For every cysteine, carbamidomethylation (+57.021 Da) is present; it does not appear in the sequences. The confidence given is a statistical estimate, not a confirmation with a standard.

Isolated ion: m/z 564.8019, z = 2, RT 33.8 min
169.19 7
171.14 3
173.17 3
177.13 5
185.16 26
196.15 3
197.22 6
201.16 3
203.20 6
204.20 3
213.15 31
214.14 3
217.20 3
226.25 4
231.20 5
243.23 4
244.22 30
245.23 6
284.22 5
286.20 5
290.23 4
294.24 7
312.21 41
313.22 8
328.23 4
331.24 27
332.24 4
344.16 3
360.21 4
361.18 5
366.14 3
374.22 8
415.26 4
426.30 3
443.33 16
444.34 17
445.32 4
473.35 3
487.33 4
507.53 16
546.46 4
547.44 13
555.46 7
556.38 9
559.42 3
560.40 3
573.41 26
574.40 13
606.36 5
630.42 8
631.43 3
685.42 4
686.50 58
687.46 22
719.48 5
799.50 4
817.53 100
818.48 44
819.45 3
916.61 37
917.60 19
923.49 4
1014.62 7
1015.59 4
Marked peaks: 244.22 = y2, 331.24 = y3, 444.34 = y4, 573.41 = y5, 686.50 = y6, 817.53 = y7, 916.61 = y8, 507.53 = y9++, 213.15 = b2, 312.21 = b3, 443.33 = b4, 685.42 = b6, 226.25 = y2-H2O, 555.46 = y5-H2O, 799.50 = y7-H2O, 294.24 = b3-H2O, 185.16 = a2, 284.22 = a3, 415.26 = a4, 445.32 = y4 iso1, 574.40 = y5 iso1, 687.46 = y6 iso1, 818.48 = y7 iso1, 917.60 = y8 iso1
Ranking: {"DPVMIEISPK": "99%"}
Mods: none
Backbone bonds with an ion: 8 of 9
Neutral mass: 1127.589 Da
Stretches of unproven order: P9-K10

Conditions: The sample: organism: enrichment culture (Acetobacterium wieringae and Comamonas sp.); material: cells; medium: H2/bicarbonate minimal medium; treatment: isoprene; time: 10 days. The protease here was trypsin. The instrument was Orbitrap Fusion Lumos, and the fragmentation method was HCD. Fragments were measured at unit resolution, so match them within 0.5 m/z.